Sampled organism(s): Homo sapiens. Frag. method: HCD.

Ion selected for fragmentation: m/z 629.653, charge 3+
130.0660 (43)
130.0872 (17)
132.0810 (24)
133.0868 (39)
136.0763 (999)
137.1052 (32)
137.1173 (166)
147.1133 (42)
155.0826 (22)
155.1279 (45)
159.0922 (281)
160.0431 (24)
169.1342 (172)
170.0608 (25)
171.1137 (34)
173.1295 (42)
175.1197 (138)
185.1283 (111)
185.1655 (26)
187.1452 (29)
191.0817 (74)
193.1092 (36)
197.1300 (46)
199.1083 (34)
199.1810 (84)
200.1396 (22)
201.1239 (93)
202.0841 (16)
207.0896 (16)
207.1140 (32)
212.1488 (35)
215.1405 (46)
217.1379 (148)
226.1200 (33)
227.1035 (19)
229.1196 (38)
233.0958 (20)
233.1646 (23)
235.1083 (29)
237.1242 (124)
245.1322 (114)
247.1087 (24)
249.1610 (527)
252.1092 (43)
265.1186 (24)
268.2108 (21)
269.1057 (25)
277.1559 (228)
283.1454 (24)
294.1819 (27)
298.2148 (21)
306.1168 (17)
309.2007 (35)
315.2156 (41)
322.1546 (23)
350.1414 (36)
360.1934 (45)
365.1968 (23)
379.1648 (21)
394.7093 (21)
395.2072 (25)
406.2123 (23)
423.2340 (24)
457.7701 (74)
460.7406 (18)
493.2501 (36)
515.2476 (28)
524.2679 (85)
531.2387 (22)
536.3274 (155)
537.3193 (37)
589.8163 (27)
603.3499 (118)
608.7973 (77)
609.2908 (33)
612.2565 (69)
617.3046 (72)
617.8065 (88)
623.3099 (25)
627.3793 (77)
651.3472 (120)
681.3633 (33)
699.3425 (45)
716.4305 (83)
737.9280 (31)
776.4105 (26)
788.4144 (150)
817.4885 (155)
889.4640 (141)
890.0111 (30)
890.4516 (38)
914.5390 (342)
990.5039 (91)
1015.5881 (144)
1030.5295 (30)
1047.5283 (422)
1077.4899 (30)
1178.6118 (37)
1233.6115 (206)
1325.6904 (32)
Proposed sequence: LYLTYWGTTHDLTFR - 99%
Molecular formula: C90H127N21O24
Bonds covered: 10 of 14
Organism: Homo sapiens
Order taken from the database: L1-Y2, L3-Y5, T13-F14
What each peak is: Y immonium at 136.0763; W immonium at 159.0922; y(1) at 175.1197; internal-LT-CO at 187.1452; internal-LT-H2O at 197.1300; internal-DL-CO at 201.1239; internal-LT at 215.1405; internal-DL at 229.1196; internal-TY-CO at 237.1242; internal-TY-H2O at 247.1087; a(2) at 249.1610; internal-TY at 265.1186; b(2) at 277.1559; y(6)++ at 394.7093; y(3)-NH3 at 406.2123; y(3) at 423.2340; y(9)++ at 524.2679; y(4) at 536.3274; y(10)-NH3++ at 608.7973; y(10)++ at 617.3046; y(10)++ isotope at 617.8065; y(5) at 651.3472; y(6) at 788.4144; y(7) at 889.4640; y(8) at 990.5039; y(9) at 1047.5283; y(10) at 1233.6115